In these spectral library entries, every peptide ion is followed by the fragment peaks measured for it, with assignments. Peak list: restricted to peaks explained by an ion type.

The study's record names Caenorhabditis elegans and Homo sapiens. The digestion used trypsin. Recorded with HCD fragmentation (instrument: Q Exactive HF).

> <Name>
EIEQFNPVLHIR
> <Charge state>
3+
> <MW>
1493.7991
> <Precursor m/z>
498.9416
#mz  Height  Ion
110.072  0.160  imm(H)
120.081  1.000  imm(F)
169.134  0.283  PV-28 internal
175.119  0.292  y1
197.129  0.994  PV internal
212.104  0.073  NP internal
213.135  0.046  y3^2+
215.139  0.815  a2
225.124  0.185  b2-18
234.124  0.064  FN-28 internal
240.098  0.333  EQ-18 internal
243.134  0.104  b2
248.140  0.065  QF-28 internal
251.151  0.106  LH internal
258.109  0.166  EQ internal
262.118  0.180  FN internal
276.135  0.091  QF internal
288.203  0.149  y2
311.172  0.045  NPV internal
354.166  0.080  b3-18
367.737  0.487  y6^2+
408.234  0.107  y3-17
424.759  0.046  y7^2+
425.262  0.367  y3
521.315  0.077  y4-17
538.347  0.686  y4
553.813  0.057  y9-17^2+
637.416  0.163  y5
734.468  0.787  y6
848.512  0.181  y7
995.583  0.099  y8
Certainty: 99%

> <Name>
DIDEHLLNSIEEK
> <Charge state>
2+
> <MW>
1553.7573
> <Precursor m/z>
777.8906
#mz  Height  Ion
110.072  0.719  imm(H)
129.102  1.000  y1-18
130.087  0.489  y1-17
147.113  0.910  y1
201.124  0.612  a2
229.119  0.253  b2
258.145  0.380  y2-18
276.156  0.216  y2
344.146  0.152  b3
387.190  0.241  y3-18
405.195  0.142  y3
541.795  0.188  y9^2+
610.246  0.247  b5
719.353  0.148  y6
723.326  0.214  b6
832.439  0.200  y7
945.518  0.146  y8
1082.586  0.137  y9
Certainty: 99%

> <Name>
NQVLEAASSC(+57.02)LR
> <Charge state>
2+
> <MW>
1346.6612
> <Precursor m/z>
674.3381
#mz  Height  Ion
101.071  0.060  imm(Q)
102.055  0.031  imm(E)
175.119  0.152  y1
185.165  0.038  VL-28 internal
200.140  0.028  QV-28 internal
213.160  0.025  VL internal
215.114  0.046  a2
215.139  0.033  LE-28 internal
225.099  0.028  b2-18
226.082  0.311  b2-17
228.134  0.035  QV internal
243.109  1.000  b2
243.132  0.040  LE internal
288.204  0.027  y2
325.151  0.119  b3-17
342.177  0.460  b3
455.261  0.024  b4
535.265  0.065  y4
622.299  0.142  y5
693.335  0.201  y6
764.373  0.348  y7
875.401  0.051  y8-18
893.416  0.419  y8
988.484  0.029  y9-18
1006.500  0.620  y9
1105.567  0.320  y10
Certainty: 99%

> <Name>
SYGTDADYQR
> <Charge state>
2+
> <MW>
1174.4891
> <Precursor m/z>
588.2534
#mz  Height  Ion
84.045  0.031  imm(Q-17)
101.071  0.048  imm(Q)
112.087  0.017  imm(R-17)
131.082  0.025  GT-28 internal
136.076  0.211  imm(Y)
141.066  0.026  GT-18 internal
158.092  0.026  y1-17
159.077  0.032  GT internal
175.119  0.146  y1
223.108  1.000  a2
251.102  0.122  b2
286.150  0.021  y2-17
303.177  0.021  y2
308.124  0.049  b3
449.215  0.020  y3-17
454.198  0.049  y8-18^2+
466.241  0.171  y3
535.730  0.016  y9-18^2+
581.265  0.053  y4
652.306  0.157  y5
767.334  0.115  y6
868.380  0.057  y7
907.391  0.061  y8-18
908.376  0.016  y8-17
925.403  0.346  y8
Certainty: 99%

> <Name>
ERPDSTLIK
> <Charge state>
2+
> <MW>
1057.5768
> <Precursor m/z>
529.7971
#mz  Height  Ion
84.045  0.073  imm(E-18)
84.081  0.328  imm(K-17)
86.097  1.000  imm(L/I)
102.055  0.066  a1
129.102  0.536  y1-18
130.086  0.431  y1-17
147.113  0.998  y1
260.197  0.175  y2
269.126  0.134  b2-17
286.150  0.086  b2
365.196  0.066  b3-18
366.182  0.053  b3-17
383.207  0.726  b3
465.278  0.047  y8^2+
498.233  0.132  b4
520.793  0.052  p-18^2+
668.298  0.120  b6-18
686.309  0.279  b6
771.397  0.227  a7
773.438  0.048  y7
781.384  0.045  b7-18
799.396  0.478  b7
884.483  0.114  a8
912.473  0.091  b8
Certainty: 99%